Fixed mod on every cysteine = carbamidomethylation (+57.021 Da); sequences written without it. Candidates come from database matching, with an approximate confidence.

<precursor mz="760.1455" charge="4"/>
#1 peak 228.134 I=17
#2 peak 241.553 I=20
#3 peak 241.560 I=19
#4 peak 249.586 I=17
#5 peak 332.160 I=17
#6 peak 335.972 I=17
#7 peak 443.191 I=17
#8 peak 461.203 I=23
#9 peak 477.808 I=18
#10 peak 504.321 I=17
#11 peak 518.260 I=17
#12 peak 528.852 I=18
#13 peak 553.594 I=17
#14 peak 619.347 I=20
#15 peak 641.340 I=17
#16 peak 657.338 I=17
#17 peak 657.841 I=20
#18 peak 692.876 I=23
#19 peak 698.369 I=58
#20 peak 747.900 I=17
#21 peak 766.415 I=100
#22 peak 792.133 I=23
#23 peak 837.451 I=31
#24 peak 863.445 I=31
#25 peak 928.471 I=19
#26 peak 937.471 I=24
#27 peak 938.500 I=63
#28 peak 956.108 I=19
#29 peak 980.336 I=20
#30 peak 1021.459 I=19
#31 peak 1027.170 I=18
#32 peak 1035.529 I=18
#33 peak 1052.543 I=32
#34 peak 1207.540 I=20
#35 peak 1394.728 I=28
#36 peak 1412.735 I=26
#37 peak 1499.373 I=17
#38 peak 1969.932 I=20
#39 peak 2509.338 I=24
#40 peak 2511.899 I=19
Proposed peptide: ELELDKFITHSVPFSEINTAFDLMLK, 0.90
Mods: none | Molecular formula: C140H217N31O42S | Theoretical neutral mass: 3036.5518 Da | Share of listed intensity explained: 47% | Bonds covered: 8 of 25 | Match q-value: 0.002 | Protein: alcohol dehydrogenase (LOC100775490, A0A0R4J4U4) | Species: Glycine max
Fragment matches: 228.134: internal IN; 332.160: internal PFS; 461.203: internal PFSE; 504.321: y4; 518.260: y9-NH3(2+); 619.347: y5; 657.338: b11(2+); 657.841: b11(2+) M+1; 766.415: y6; 837.451: y7; 863.445: b15-H2O(2+); 938.500: y8; 1052.543: y9; 1394.728: b12-H2O; 1412.735: b12

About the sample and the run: Sample source (organism): Glycine max. The sample: material: seed (soy ingredient); extract: Tris-HCl urea DTT PVPP buffer, tryptic digest. Protein cleavage by trypsin. Precursors were fragmented using HCD; instrument: Q Exactive.